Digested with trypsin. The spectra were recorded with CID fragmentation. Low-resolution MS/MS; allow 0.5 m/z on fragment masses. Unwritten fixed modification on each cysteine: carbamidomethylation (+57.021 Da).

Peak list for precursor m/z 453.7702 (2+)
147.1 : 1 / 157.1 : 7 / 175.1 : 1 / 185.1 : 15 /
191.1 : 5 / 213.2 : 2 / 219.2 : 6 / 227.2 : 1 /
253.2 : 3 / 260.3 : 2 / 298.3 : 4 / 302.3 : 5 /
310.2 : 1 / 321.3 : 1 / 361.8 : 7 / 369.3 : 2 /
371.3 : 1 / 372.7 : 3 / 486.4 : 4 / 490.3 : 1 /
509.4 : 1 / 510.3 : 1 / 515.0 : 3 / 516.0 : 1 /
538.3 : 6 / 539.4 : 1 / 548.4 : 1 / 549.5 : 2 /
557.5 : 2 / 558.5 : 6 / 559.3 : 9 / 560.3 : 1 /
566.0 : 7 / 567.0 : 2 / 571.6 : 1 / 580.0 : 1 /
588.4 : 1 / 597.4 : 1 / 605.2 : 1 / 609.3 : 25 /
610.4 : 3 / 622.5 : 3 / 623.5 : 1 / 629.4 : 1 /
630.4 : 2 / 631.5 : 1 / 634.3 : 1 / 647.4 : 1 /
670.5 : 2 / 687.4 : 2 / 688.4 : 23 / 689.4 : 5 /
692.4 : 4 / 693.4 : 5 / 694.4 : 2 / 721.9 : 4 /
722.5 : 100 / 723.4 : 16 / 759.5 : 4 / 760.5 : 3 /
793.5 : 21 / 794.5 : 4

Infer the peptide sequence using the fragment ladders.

Precursor m/z = 453.7702, charge = 2+, neutral mass = 905.526 Da.

y ions read from the C-terminal end; the starting point is water plus a proton (19.018):
y 538.3: +519.3 = a stretch that the mass alone does not identify
y 609.3: +71.0 = A
y 722.5: +113.2 = L/I
y 793.5: +71.0 = A
MH+ - last y ion: 113.0 = L/I

b series (read from the N-terminus; start 1.007, a proton):
b2 185.1: +184.1 = a gap that fits A + L/I, or P + S (order open)
b3 298.3: +113.2 = L/I
b4 369.3: +71.0 = A
b 760.5: +391.2 = a stretch that the mass alone does not identify
From the final b ion to the full peptide (MH+, water subtracted): 128.0 = K/Q

That gives LALA[391.2 Da](K/Q); these steps do not settle the rest. Any L could be I.

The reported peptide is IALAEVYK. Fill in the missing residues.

391.2 = EVY (calculated 391.174)
The whole peptide comes to 905.522 Da, against 905.526 measured.

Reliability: confident, 99%
Peak identities: 157.1 a2+, 185.1 b2+, 298.3 b3+, 361.8 y6++, 369.3 b4+, 538.3 y4+, 539.4 y4+ isotope, 609.3 y5+, 610.4 y5+ isotope, 722.5 y6+, 723.4 y6+ isotope, 760.5 b7+, 793.5 y7+, 794.5 y7+ isotope